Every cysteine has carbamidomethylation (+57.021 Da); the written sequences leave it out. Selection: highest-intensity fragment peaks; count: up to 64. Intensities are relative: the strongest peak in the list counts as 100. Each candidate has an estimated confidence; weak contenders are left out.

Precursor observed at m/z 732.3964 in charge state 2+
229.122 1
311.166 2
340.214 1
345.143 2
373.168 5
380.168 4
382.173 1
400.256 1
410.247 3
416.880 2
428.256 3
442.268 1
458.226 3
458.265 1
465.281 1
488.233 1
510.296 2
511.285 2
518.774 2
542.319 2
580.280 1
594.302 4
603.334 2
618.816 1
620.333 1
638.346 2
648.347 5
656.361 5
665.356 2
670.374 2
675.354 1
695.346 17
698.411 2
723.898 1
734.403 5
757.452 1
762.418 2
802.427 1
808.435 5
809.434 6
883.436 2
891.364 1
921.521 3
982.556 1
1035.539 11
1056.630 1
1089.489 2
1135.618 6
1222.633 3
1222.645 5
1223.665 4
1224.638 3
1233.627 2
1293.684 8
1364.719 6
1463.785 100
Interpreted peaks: 380.168 [y3 +SHH]; 594.302 [y4 +K[hydroxyisobutyryl]]; 695.346 [y5 +T]; 808.435 [y6 +I]; 921.521 [y7 +L]; 518.774 [y8^2+ +D]; 1135.618 [y9 +V]; 1222.645 [y10 +S]; 1293.684 [y11 +A]; 1364.719 [y12 +A]; 428.256 [b5]; 656.361 [b7 +DL]; 311.166 [b4-H2O]; 410.247 [b5-H2O]; 638.346 [b7-H2O]; 400.256 [a5]; 1463.785 [precursor]
Peptide: VAASVDLITK[hydroxyisobutyryl]SHH
Confidence: 0.90
Modified residues: hydroxyisobutyrylation on K10; Chemical formula: C64H106N18O21; Theoretical neutral mass: 1462.7780 Da; Precursor error: +0.2 ppm; Share of listed intensity explained: 66%; Cleavages seen: 10 of 12; Taxon: Mus musculus; Peptide ends: one end was not made by the enzyme; Order not fixed by the main ion series: S11-H13

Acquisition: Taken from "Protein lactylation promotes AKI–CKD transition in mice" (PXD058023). Taxon: Mus musculus. Proteolysis: trypsin. Instrument of acquisition: timsTOF Pro. Note that fragments of known charge are reported as if singly charged.